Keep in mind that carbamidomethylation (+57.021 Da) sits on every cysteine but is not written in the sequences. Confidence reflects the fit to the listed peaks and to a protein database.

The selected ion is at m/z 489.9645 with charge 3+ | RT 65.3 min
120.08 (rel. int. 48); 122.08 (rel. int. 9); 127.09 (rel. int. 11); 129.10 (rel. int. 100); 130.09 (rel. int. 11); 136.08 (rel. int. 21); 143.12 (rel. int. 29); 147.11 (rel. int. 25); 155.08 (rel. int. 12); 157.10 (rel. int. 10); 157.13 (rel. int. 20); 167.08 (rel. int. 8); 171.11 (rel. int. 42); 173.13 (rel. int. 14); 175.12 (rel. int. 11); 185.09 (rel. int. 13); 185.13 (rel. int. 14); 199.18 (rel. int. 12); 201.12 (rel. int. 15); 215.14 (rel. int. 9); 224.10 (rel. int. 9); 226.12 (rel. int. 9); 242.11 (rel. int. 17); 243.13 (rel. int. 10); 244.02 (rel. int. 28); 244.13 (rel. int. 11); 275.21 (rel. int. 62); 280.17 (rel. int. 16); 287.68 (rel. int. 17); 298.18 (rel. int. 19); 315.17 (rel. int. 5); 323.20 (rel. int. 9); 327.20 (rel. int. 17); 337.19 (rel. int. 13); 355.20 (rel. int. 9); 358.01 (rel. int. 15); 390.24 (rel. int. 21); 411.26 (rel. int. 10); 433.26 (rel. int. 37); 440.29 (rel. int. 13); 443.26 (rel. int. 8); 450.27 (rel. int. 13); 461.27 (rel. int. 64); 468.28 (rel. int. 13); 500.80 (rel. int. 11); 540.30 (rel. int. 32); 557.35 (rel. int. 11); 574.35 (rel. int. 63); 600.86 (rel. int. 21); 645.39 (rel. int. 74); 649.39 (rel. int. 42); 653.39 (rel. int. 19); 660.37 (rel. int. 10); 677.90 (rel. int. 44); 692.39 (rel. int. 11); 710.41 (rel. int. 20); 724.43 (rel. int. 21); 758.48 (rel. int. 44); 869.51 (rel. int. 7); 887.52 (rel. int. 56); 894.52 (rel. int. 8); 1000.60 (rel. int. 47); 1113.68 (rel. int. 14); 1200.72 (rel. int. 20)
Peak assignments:
- y(1), 147.11
- y(2), 275.21
- y(3), 390.24
- y(4), 461.27
- y(5), 574.35
- y(5)^2+, 287.68
- y(6), 645.39
- y(6)^2+, 323.20
- y(7), 758.48
- y(8), 887.52
- y(9), 1000.60
- y(9)^2+, 500.80
- y(10), 1113.68
- y(10)^2+, 557.35
- y(11), 1200.72
- y(11)^2+, 600.86
- y(12)^2+, 649.39
- y(12)^3+, 433.26
- y(13)^2+, 677.90
- b(2), 171.11
- b(4), 355.20
- b(5), 468.28
- b(7), 710.41
- b(9), 894.52
- y(1)-18, 129.10
- y(1)-17, 130.09
- y(4)-18, 443.26
- y(8)-18, 869.51
- b(4)-18, 337.19
- b(5)-18, 450.27
- b(7)-18, 692.39
- a(2), 143.12
- a(4), 327.20
- a(5), 440.29
- GP-28 internal, 127.09
- GP internal, 155.08
- PS-28 internal, 157.10
- LA-28 internal, 157.13
- PS-18 internal, 167.08
- SL-28 internal, 173.13
- PS internal, 185.09
- LA internal, 185.13
- SL internal, 201.12
- LE-28 internal, 215.14
- GPS-18 internal, 224.10
- GPS internal, 242.11
- LE internal, 243.13
- DK internal, 244.13
- PSL-18 internal, 280.17
- PSL internal, 298.18
- ADK internal, 315.17
- PSLL internal, 411.26
- PSLLE internal, 540.30
- PSLLEL internal, 653.39
Leading candidate: LGPSLLELAIADKK (firm, 99%)
Monoisotopic mass: 1466.8708 Da | Bonds covered: 13 of 13 | Measured neutral mass: 1466.872 Da | Order not fixed by the main ion series: none

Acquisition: The digesting enzyme was trypsin. How were the ions fragmented? By HCD.